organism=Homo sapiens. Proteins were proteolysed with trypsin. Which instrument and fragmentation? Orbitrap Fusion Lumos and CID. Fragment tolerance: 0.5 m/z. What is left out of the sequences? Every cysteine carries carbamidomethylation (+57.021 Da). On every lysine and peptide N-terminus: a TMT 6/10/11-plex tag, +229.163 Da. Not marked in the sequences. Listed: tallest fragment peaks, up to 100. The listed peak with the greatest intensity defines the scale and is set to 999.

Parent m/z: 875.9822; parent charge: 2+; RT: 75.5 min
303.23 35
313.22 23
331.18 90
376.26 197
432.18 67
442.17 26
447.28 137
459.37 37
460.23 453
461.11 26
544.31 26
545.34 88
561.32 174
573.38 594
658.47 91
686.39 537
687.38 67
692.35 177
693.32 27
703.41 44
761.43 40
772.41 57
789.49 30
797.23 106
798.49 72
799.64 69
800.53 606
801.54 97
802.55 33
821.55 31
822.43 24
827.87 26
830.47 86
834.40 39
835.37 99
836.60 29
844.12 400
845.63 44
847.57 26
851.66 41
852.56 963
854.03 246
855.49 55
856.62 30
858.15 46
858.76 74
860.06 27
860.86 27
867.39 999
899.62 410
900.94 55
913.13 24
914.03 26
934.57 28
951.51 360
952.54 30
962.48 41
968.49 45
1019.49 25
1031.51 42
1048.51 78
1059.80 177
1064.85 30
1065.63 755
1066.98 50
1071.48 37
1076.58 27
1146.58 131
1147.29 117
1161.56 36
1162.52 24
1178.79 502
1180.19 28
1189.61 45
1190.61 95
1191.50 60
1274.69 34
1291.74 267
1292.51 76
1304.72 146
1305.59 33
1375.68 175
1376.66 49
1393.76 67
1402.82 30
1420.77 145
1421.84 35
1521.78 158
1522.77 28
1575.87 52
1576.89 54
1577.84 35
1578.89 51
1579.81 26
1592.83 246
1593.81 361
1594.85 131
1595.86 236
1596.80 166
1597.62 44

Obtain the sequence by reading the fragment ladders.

Since the precursor at m/z 875.9822 has charge 2+, its neutral mass is 1749.950 Da.

Stepping through the y ions from the C-terminus, beginning from water plus a proton (19.018):
y1 376.26: +357.24 = K(+229.16)
y2 447.28: +71.02 = A
y3 561.32: +114.04 = N
y4 692.35: +131.03 = M
y5 852.56: +160.21 = C(+57.02)
y6 951.51: +98.95 = V
y7 1065.63: +114.12 = N
y8 1178.79: +113.16 = L/I
y9 1291.74: +112.95 = L/I
y10 1420.77: +129.03 = E
Remainder from the last y ion to MH+: 330.19 = T with the terminal +229.16

b ions, from the N-terminus, starting at a proton (1.007):
b1 331.18: +330.17 = T with the terminal +229.16
b2 460.23: +129.05 = E
b3 573.38: +113.15 = L/I
b4 686.39: +113.01 = L/I
b5 800.53: +114.14 = N
b6 899.62: +99.09 = V
b8 1190.61: +290.99 = tentatively C(+57.02) + M, or Q + Y, order unknown
b9 1304.72: +114.11 = N
b10 1375.68: +70.96 = A
Between the last b ion and the whole peptide (MH+ - H2O): 357.27 = K(+229.16)

It matches TELLNVCMNAK, which is 1749.952 Da by calculation. The mass differences alone cannot distinguish L from I.

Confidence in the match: high, 99%
Peak annotations: 867.39 precursor-H2O++; 852.56 y5; 1065.63 y7; 800.53 b5; 573.38 b3; 686.39 b4; 1178.79 y8; 460.23 b2; 899.62 b6; 951.51 y6; 1291.74 y9; 376.26 y1; 692.35 y4; 1375.68 b10; 561.32 y3; 1304.72 b9; 1420.77 y10; 447.28 y2; 835.37 y5-NH3; 801.54 b5 iso1; 1190.61 b8; 658.47 a4; 331.18 b1; 545.34 a3; 1048.51 y7-NH3; 687.38 b4 iso1; 1191.50 b8 iso1; 1376.66 b10 iso1; 834.40 y5-H2O; 1161.56 y8-NH3; 1421.84 y10 iso1; 303.23 a1; 1274.69 y9-NH3; 1305.59 b9 iso1; 952.54 y6 iso1; 1402.82 y10-H2O; 934.57 y6-NH3; 693.32 y4 iso1; 461.11 b2 iso1; 544.31 y3-NH3; 1162.52 y8-NH3 iso1